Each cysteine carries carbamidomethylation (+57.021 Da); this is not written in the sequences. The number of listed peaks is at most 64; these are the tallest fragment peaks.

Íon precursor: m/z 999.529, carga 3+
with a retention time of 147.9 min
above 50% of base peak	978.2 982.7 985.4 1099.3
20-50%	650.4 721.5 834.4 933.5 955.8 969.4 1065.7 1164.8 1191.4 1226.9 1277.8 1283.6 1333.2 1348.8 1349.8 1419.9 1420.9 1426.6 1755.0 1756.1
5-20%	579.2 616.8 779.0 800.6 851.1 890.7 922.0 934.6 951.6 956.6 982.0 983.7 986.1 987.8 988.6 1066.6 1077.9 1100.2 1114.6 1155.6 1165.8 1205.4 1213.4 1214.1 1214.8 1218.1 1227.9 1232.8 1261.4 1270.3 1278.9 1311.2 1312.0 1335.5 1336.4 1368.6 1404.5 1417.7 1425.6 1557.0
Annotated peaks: 800.6 [y8]; 851.1 [y16++]; 1065.7 [y20++]; 955.8 [b16++]; 1099.3 [b19++ +ATD]; 1155.6 [b20++ +I]; 1191.4 [b21++ +A]; 1226.9 [b22++ +A]; 1283.6 [b23++ +L]; 1333.2 [b24++ +V]; 1368.6 [b25++ +A]; 1425.6 [b26++ +D]; 1164.8 [b10-H2O]; 982.0 [b17-H2O++]; 1165.8 [b10-H2O isotope]
Best hit: (carb)-TNRLIIIDEANPRCSIATDIAALVADK (tentative, 40%); (carb)-TNRLIIIDEANPRCSIATDIAAIVADK (tentative, 40%); something unlisted (speculative, 20%)
Leucine and isoleucine cannot be told apart here.
Precursor neutral mass: 2995.565 Da

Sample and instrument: Taxonomy: Bacillus subtilis subsp. subtilis str. 168. Sample details: strain: 168 trp+; material: cells; extract: Lys-C digest; method: LTQ Orbitrap Elite, CID. How were the ions fragmented? By CID. Fragment tolerance: 0.5 m/z.